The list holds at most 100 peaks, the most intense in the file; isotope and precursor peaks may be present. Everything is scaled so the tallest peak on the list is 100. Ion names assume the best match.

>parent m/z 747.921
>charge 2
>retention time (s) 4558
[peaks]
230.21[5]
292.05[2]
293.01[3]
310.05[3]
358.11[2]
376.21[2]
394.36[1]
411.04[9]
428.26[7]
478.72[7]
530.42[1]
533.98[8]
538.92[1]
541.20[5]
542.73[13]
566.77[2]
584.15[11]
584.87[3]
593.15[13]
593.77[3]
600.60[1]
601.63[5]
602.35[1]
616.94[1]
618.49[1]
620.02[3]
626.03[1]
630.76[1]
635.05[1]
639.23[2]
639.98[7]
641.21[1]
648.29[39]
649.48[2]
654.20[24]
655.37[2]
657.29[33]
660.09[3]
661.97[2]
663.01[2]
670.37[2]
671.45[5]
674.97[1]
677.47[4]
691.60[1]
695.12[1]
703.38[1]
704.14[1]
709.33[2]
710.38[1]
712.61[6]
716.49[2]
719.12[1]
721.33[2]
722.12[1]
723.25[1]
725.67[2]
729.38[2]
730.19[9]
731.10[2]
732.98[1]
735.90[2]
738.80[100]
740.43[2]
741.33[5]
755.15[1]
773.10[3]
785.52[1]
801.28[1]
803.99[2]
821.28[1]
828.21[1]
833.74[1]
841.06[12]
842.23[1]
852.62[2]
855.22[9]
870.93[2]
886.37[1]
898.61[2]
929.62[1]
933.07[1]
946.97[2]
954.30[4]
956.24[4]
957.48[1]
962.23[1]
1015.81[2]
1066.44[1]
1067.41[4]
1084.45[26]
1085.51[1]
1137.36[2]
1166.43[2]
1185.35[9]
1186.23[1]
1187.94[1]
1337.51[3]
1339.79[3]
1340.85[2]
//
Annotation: 310.05 = y2+ +QY, 411.04 = y3+ +T, 639.98 = y5+ +TQ, 841.06 = y7+ +SN, 954.30 = y8+ +L, 1166.43 = y10+ +VL, 428.26 = b2+ +(tmt)-VV, 541.20 = b3+ +L, 654.20 = b4+ +L, 741.33 = b5+ +S, 855.22 = b6+ +N, 956.24 = b7+ +T, 1084.45 = b8+ +Q, 1185.35 = b9+ +T, 293.01 = y2-NH3+, 738.80 = p-H2O++, 655.37 = b4+ M+1, 842.23 = y7+ M+1, 1085.51 = b8+ M+1, 1186.23 = b9+ M+1
Suggested sequence: (tmt)-VVLLSNTQTQY [high, 99%]
PTMs: a TMT 6/10/11-plex tag on the N-terminus; Bonds covered: 9 of 10; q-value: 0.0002; Organism: Mus musculus; Cleavage: one end was not made by the enzyme; Residues the ladder does not order: Q10-Y11

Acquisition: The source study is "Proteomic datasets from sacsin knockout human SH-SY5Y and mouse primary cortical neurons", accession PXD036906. Biological source: Mus musculus. Proteolysis was carried out with trypsin. Spectra were acquired by CID fragmentation. MS2 resolution: low (0.5 m/z tolerance).